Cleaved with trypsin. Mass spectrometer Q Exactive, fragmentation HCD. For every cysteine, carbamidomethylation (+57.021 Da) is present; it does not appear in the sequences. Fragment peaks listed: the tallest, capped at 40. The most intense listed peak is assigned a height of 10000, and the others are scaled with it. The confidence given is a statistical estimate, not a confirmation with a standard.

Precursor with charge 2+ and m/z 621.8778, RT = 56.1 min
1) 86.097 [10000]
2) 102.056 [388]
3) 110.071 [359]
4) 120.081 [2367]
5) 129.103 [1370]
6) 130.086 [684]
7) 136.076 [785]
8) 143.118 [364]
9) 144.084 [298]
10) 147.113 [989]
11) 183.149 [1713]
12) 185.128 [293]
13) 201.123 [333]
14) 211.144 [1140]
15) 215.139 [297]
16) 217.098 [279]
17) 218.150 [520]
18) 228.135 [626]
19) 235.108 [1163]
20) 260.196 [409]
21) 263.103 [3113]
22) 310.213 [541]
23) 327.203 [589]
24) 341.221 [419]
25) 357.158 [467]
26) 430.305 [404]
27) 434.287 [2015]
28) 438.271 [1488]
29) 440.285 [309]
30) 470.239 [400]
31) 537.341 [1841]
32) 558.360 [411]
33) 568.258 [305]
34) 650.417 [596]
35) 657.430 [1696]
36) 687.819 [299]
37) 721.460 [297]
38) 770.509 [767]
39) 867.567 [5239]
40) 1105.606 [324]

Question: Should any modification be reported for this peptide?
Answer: No.

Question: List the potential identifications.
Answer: FDIPIVQVIAK (confident, 99%)

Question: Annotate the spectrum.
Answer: 86.10 (Imm-L/I) | 867.57 (y8) | 263.10 (b2) | 120.08 (Imm-F) | 434.29 (y8 2+) | 537.34 (int PIVQV) | 183.15 (int IP-CO) | 657.43 (y6) | 438.27 (int PIVQ) | 129.10 (y1-H2O) | 235.11 (a2) | 211.14 (int IP) | 147.11 (y1) | 770.51 (y7) | 130.09 (y1-NH3) | 228.14 (int VQ) | 327.20 (int VQV) | 310.21 (int PIV) | 218.15 (y2) | 341.22 (int IVQ) | 558.36 (y5) | 430.31 (y4) | 201.12 (y2-NH3) | 440.29 (int IVQV) | 185.13 (int IA)

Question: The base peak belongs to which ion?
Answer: m/z 86.097 = Imm-L/I; the immonium ion of leucine or isoleucine.